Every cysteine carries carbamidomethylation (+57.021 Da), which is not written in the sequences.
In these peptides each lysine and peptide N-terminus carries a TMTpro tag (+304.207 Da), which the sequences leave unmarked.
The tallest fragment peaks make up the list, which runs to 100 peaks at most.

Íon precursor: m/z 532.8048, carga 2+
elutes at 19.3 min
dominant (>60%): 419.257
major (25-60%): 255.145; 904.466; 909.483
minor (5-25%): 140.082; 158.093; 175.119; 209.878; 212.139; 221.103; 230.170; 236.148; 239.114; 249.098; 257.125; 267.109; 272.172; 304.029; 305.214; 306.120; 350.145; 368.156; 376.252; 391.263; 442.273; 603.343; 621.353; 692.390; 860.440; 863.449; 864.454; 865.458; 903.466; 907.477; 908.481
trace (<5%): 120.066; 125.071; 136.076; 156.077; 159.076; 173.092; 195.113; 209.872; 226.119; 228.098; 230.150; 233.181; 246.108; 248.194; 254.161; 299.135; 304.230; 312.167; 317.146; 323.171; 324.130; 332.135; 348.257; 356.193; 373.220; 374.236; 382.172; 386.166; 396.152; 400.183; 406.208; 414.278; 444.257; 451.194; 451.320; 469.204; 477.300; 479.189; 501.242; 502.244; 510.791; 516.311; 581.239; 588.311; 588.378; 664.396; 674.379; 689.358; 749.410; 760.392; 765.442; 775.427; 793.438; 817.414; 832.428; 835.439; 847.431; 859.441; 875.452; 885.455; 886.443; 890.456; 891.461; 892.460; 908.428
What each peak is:
mz,ion
158.09,y1-NH3
175.12,y1
228.10,int. TGS-H2O
246.11,int. TGS
254.16,y2-H2O
255.15,y2-NH3
272.17,y2
305.21,tag ion
317.15,int. TGSA
348.26,a1
356.19,y3-NH3
373.22,y3
376.25,b1
444.26,y4
477.30,b2
516.31,b3-H2O
588.31,y6
603.34,b4-H2O
621.35,b4
664.40,a5
674.38,b5-H2O
689.36,y7
692.39,b5
765.44,a6
775.43,b6-H2O
793.44,b6
Top candidate: ATGSATPR
Assignment confidence: 99%
Also possible: nothing close
Theoretical neutral mass: 1063.5947 Da
Intensity explained: 26%
Cleavages seen: 6 of 7
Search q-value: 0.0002
From protein: H1.3 linker histone, cluster member (H4f3, M0R7B4)
Order not shown by the fragments: G3-S4

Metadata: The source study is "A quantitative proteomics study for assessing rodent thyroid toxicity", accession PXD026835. The sample originates from Rattus norvegicus. Experimental condition: strain: Wistar (RjHan:WI), male; material: liver; fraction: 2. The peptides come from proteins digested with trypsin. Fragment spectra were generated by HCD and measured on Q Exactive HF.